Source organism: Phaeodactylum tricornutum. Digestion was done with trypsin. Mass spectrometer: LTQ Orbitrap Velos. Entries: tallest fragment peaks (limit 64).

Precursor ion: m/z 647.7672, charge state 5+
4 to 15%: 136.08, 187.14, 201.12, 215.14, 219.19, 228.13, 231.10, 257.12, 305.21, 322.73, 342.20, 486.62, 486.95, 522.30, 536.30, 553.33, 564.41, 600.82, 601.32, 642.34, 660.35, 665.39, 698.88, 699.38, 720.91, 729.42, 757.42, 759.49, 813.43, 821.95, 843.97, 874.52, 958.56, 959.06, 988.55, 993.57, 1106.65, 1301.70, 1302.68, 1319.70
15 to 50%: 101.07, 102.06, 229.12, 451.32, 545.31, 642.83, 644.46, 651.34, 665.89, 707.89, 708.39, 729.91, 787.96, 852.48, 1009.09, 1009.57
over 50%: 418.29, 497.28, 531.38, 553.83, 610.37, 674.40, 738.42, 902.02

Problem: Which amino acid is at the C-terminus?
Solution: Arginine (R)

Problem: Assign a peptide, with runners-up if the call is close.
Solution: [+304.2054]-IILDDNTETIVEVQQLLGDN[+0.9840]K[+304.2054]VR
Reliability: 85%

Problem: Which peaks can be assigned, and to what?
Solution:
993.57,y(6)
497.28,y(6)++
1106.65,y(7)
553.83,y(7)++
610.37,y(8)++
674.40,y(9)++
738.42,y(10)++
787.96,y(11)++
852.48,y(12)++
902.02,y(13)++
958.56,y(14)++
1009.09,y(15)++
418.29,b(1)
531.38,b(2)
644.46,b(3)
759.49,b(4)
874.52,b(5)
988.55,b(6)
1319.70,b(9)
545.31,y(7)-NH3++
665.39,y(9)-H2O++
665.89,y(9)-NH3++
729.42,y(10)-H2O++
729.91,y(10)-NH3++
843.97,y(12)-NH3++
1301.70,b(9)-H2O
1302.68,b(9)-NH3
187.14,internal TI-CO
201.12,internal LD-CO
215.14,internal TI
228.13,internal VQ
229.12,internal LD
231.10,internal TE
257.12,internal QQ
342.20,internal ILD
101.07,Q immonium
102.06,E immonium
959.06,y(14)++ M+1

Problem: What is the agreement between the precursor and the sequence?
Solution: Against the calculated m/z of 647.7666, the error is +0.9 ppm.

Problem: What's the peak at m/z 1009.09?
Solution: m/z 1009.09 represents y(15)++, namely the last 15 residues (TIVEVQQLLGDNKVR), charge 2+.

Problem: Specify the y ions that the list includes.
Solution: y6, y7, y8, y9, y10, y11, y12, y13, y14 and y15.